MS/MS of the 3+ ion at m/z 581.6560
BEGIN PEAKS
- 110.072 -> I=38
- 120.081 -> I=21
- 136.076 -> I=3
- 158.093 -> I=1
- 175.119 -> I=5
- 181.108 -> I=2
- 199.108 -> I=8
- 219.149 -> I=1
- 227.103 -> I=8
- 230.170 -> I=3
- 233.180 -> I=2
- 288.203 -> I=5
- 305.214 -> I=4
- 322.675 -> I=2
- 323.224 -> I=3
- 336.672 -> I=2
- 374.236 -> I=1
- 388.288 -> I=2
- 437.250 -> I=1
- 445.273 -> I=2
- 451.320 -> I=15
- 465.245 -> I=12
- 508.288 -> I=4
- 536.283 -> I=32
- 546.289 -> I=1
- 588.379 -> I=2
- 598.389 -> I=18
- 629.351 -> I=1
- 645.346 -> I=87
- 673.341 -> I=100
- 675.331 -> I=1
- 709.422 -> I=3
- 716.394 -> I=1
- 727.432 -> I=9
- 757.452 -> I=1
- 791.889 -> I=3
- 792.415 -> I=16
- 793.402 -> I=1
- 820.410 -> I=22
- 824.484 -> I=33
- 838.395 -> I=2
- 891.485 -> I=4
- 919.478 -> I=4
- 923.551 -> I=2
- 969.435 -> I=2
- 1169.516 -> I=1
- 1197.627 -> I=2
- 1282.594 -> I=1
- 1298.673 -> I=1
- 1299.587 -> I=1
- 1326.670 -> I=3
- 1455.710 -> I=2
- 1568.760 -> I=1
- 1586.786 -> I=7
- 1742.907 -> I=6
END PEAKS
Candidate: [TMTpro]-C[Carbamidomethyl]AHFVPEFK[TMTpro], probability 99%
Modifications: a TMTpro tag on the N-terminus, carbamidomethylation on C1 and a TMTpro tag on K9 | Elemental formula: C69[13C]14H125N15[15N]4O19S | Monoisotopic mass: 1741.9471 Da | Bonds covered: 8 of 8 | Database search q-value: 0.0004 | Protein match: Leukocyte elastase inhibitor (LOC103051813, A0A9F5IG69) | Residues: 345-353 | Taxon: Python bivittatus | Order not shown by the fragments: none
Fragment annotation: y1 at 451.320, y2 at 598.389, y3 at 727.432, y4 at 824.484, y5 at 923.551, b1 at 465.245, b2 at 536.283, b3 at 673.341, b4 at 820.410, b5 at 919.478, y3-H2O at 709.422, a1 at 437.250, a2 at 508.288, a3 at 645.346, a4 at 792.415, a5 at 891.485, int PE-CO at 199.108, int PE at 227.103, immonium H at 110.072, immonium F at 120.081, tag ion at 305.214

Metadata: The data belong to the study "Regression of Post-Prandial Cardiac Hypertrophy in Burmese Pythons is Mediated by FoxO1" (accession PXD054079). The sample was prepared from Python bivittatus. The sample: material: heart ventricle tissue; mixed: pooled feeding timepoints (TMT multiplex). Digested with trypsin. Tandem mass spectra were obtained on Q Exactive HF-X. Charge deconvolution was applied to those fragments whose charge was readable.